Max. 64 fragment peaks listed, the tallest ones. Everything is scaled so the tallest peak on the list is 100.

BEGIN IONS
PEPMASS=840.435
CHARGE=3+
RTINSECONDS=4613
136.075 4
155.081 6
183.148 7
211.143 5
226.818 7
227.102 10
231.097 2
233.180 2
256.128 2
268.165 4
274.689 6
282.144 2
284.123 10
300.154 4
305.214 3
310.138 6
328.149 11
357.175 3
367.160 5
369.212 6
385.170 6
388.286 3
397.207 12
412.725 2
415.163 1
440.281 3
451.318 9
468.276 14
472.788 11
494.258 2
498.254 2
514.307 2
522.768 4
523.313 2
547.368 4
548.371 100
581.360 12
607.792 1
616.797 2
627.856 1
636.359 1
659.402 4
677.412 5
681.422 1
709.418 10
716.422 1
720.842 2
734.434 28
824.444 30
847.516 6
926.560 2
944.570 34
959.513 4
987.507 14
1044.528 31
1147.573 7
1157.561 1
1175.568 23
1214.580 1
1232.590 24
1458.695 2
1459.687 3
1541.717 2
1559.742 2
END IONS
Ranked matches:
* [+304.2071]-YLQDYGMGP[+15.9949]ETPLGEPK[+304.2071] (65%)
* [+304.2071]-YLQDYGM[+15.9949]GPETPLGEPK[+304.2071] (30%)
Positional isomers that this scan does not fully resolve.
Peak annotations for the leading candidate: 548.371 y2 | 944.570 y6 | 1044.528 b6 | 824.444 b4 | 734.434 y4 | 1232.590 b8 | 1175.568 b7 | 468.276 b1 | 987.507 b5 | 397.207 int. PLGE | 581.360 b2 | 472.788 y6²⁺ | 328.149 int. ETP | 284.123 int. GEP | 709.418 b3 | 227.102 int. EP | 451.318 y1 | 1147.573 a7 | 183.148 int. PL-CO | 847.516 y5 | 310.138 int. ETP-H2O | 274.689 y2²⁺ | 369.212 int. TPLG | 211.143 int. PL | 677.412 y3 | 136.075 imm(Y) | 659.402 y3-H2O | 300.154 int. LGE | 268.165 int. PLG | 959.513 a5 | 305.214 tag ion | 357.175 int. LQD | 440.281 a1 | 523.313 y7²⁺ | 494.258 int. PLGEP | 926.560 y6-H2O | 231.097 int. ET | 514.307 y7-H2O²⁺ | 282.144 int. LGE-H2O | 1157.561 b7-H2O | 681.422 a3 | 1214.580 b8-H2O | 716.422 y4-H2O

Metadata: Enzyme used for proteolysis: trypsin. Spectrometer: Orbitrap Fusion Lumos.